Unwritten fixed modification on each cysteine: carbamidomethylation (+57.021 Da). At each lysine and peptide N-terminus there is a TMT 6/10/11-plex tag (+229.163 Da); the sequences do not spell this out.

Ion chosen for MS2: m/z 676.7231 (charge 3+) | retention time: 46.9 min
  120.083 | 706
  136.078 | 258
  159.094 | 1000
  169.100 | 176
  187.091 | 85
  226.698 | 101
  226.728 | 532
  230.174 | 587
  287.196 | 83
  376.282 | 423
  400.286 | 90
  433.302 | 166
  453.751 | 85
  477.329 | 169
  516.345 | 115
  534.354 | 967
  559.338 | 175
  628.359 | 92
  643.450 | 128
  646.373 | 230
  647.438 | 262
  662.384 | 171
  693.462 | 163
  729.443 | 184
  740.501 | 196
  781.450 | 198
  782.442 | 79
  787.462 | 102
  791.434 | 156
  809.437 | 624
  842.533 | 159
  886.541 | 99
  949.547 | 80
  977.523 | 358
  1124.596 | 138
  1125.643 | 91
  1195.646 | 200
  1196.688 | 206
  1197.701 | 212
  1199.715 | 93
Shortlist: {"SLESYPAFAWLGTK": "99%"}
Modified residues: only the fixed ones
Molecular formula: C91[13C]8H148N18[15N]2O25
Calculated monoisotopic mass: 2027.1134 Da
Mass error: +16.8 ppm
Matched intensity: 71%
Bonds covered: 10 of 13
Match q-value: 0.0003
Assignments:
| m/z | ion |
|---|---|
| 376.282 | y1 +K |
| 477.329 | y2 +T |
| 534.354 | y3 +G |
| 647.438 | y4 +L |
| 559.338 | b3 +SLE |
| 646.373 | b4 +S |
| 809.437 | b5 +Y |
| 977.523 | b7 +PA |
| 1124.596 | b8 +F |
| 1195.646 | b9 +A |
| 516.345 | y3-H2O |
| 886.541 | y6-H2O |
| 628.359 | b4-H2O |
| 791.434 | b5-H2O |
| 781.450 | a5 |
| 949.547 | a7 |
| 169.100 | internal PA |
| 120.083 | imm(F) |
| 136.078 | imm(Y) |
| 159.094 | imm(W) |
| 230.174 | whole tag |
| 782.442 | a5 isotope |

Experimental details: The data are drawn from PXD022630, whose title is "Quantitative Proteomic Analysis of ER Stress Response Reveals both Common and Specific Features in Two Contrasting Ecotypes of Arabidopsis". This sample is of Arabidopsis thaliana origin. Recorded for this sample: material: whole seedlings. Peptides were generated by digestion with trypsin. Acquisition details: instrument Q Exactive, fragmentation HCD.